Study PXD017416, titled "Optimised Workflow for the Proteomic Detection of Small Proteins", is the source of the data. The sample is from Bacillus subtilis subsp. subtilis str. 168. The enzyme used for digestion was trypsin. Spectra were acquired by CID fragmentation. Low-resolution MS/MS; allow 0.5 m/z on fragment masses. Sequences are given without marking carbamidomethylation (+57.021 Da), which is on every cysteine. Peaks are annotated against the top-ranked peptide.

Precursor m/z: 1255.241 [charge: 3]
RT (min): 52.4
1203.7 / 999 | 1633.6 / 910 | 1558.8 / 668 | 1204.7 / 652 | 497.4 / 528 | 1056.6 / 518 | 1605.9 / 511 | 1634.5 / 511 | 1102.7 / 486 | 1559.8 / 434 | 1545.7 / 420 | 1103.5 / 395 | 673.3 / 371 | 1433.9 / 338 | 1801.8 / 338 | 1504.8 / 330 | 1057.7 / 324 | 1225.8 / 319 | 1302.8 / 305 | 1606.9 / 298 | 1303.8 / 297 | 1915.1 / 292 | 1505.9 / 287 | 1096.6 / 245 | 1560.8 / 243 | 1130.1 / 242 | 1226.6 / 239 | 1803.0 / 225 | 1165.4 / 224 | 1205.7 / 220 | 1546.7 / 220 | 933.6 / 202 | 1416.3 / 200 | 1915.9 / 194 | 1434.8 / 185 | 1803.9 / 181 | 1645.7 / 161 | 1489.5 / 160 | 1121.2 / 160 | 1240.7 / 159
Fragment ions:
m/z 497.4: y5
m/z 673.3: b6
m/z 933.6: b8
m/z 1096.6: b9
m/z 1130.1: b20^2
m/z 1225.8: b10
m/z 1226.6: b10 iso1
m/z 1416.3: y26^2
m/z 1558.8: b13
m/z 1559.8: b13 iso1
m/z 1645.7: b14
m/z 1801.8: b16
m/z 1803.0: b16 iso1
m/z 1915.1: b17
m/z 1915.9: b17 iso1
Proposed peptides:
#1 TREGNDLFYEMSDSGVIN(+0.98)KTAMVFGQ(+0.98)MNEPPGAR - outside chance, 35%
#2 TREGNDLFYEMSDSGVIN(+0.98)KTAMVFGQMN(+0.98)EPPGAR - outside chance, 25%
#3 TREGNDLFYEMSDSGVINKTAMVFGQMN(+0.98)EPPGAR as its M+1 isotope - outside chance, 20%
#4 another sequence or form - outside chance, 20%
Organism: Bacillus subtilis
Neutral mass: 3762.701 Da